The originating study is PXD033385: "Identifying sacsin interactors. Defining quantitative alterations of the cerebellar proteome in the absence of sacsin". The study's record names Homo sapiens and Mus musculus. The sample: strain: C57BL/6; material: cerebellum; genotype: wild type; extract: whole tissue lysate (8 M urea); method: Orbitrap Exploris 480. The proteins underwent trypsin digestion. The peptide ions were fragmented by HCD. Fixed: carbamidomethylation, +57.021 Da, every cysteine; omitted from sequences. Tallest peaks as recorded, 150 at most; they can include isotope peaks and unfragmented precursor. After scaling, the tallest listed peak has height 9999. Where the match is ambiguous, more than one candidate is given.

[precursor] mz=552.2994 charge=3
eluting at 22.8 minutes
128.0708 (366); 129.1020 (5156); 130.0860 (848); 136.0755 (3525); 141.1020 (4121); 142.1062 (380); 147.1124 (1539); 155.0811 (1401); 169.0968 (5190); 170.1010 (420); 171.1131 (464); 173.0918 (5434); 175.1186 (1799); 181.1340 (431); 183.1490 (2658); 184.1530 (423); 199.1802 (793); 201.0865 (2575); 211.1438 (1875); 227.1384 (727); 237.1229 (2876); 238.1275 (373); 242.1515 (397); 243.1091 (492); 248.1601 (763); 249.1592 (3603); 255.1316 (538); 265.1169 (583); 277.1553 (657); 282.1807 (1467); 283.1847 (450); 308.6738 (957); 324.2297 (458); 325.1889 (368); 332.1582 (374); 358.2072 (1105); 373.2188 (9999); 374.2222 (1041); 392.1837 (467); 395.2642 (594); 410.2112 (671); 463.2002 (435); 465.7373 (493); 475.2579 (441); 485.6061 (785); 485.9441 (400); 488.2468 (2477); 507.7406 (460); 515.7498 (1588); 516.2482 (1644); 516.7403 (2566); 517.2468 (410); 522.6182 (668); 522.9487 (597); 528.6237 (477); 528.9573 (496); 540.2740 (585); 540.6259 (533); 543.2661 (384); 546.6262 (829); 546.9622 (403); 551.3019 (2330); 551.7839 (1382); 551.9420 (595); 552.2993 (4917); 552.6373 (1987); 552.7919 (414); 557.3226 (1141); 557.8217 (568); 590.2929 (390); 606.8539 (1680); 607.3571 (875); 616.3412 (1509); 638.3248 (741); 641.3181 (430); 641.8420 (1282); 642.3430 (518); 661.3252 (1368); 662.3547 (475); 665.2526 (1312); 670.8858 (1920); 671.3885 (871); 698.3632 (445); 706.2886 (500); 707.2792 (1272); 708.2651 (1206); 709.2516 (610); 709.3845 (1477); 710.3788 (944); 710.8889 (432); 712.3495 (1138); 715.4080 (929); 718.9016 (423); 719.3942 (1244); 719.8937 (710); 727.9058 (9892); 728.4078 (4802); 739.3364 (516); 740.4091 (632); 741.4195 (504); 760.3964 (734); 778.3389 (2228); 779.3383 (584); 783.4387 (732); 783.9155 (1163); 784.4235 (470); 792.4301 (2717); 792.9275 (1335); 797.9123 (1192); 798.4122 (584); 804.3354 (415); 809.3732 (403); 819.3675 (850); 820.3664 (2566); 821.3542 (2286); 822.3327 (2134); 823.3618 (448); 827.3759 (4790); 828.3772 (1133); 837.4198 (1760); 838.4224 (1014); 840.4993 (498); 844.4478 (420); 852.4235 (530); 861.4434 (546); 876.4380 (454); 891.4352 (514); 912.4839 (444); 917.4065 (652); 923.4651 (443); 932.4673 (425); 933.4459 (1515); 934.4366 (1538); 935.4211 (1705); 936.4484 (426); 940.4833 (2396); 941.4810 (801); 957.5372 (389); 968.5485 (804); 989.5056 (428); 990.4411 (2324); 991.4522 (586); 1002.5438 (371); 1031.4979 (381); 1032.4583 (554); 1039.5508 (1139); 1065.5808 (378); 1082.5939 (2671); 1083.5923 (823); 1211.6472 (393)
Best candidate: AENQVRLEVKDPTR, 99%
Mods: none | Molecular formula: C69H119N23O24 | Matched intensity: 39% | Neutral mass: 1653.876 Da
Peak assignments:
173.09 a2
175.12 y1
201.09 b2
308.67 y5(2+)
358.21 y6(2+)
373.22 y3
374.22 y3 isotope
485.61 y12(3+)
485.94 y12(3+) isotope
488.25 y4
528.62 y13(3+)
528.96 y13(3+) isotope
546.63 p-17(3+)
546.96 p-17(3+) isotope
552.30 p(3+)
552.64 p(3+) isotope
557.32 y9(2+)
557.82 y9(2+) isotope
606.85 y10(2+)
607.36 y10(2+) isotope
616.34 y5
641.84 b11(2+)
642.34 b11(2+) isotope
670.89 y11(2+)
671.39 y11(2+) isotope
698.36 b6
715.41 y6
718.90 y12-18(2+)
719.39 y12-17(2+)
719.89 y12-17(2+) isotope
727.91 y12(2+)
728.41 y12(2+) isotope
783.92 y13-17(2+)
784.42 y13-17(2+) isotope
792.43 y13(2+)
792.93 y13(2+) isotope
844.45 y7
912.48 a8
923.47 b8-17
940.48 b8
941.48 b8 isotope
957.54 y8
1039.55 b9